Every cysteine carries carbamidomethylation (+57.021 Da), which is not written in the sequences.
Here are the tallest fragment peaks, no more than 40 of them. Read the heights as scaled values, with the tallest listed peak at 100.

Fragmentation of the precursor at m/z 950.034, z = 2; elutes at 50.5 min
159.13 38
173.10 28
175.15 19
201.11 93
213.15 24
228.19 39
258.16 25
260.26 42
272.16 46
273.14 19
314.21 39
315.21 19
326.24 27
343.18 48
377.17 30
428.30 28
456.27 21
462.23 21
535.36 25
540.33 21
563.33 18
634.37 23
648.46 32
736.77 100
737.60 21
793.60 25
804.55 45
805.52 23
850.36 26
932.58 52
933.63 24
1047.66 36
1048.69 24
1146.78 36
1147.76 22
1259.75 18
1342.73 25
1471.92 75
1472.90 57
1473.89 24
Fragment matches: a(2) (173.10), b(2) (201.11), y(2) (260.26), b(3) (314.21), b(4) (428.30), y(6) (648.46), y(14)++ (736.77), y(15)++ (793.60), y(8) (804.55), y(8) iso1 (805.52), y(16)++ (850.36), y(9) (932.58), y(9) iso1 (933.63), y(10) (1047.66), y(10) iso1 (1048.69), y(11) (1146.78), y(11) iso1 (1147.76), y(12) (1259.75), y(14) (1471.92), y(14) iso1 (1472.90)
Putative peptide: AELNPDLVDKGVSTSILK, probability 99%
Monoisotopic mass: 1898.0361 Da
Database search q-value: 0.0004
Source protein: Dynein intermediate chain, putative (Tb11.02.2640, Q385R8)
Taxon: Trypanosoma brucei
Measured neutral mass: 1898.053 Da
Order not shown by the fragments: A1-E2, P5-D6, G11-V12, S13-I16, L17-K18

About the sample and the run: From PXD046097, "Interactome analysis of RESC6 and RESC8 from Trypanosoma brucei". Source organism: Trypanosoma brucei. Conditions of this sample: strain: procyclic form 29-13; material: mitochondrial extract; extract: streptavidin pulldown of biotinylated proteins; genotype: parental (no TurboID). For digestion, trypsin was used. MS2 spectra: HCD, acquired on Orbitrap Fusion Lumos. Expect fragment mass errors of up to 0.5 m/z.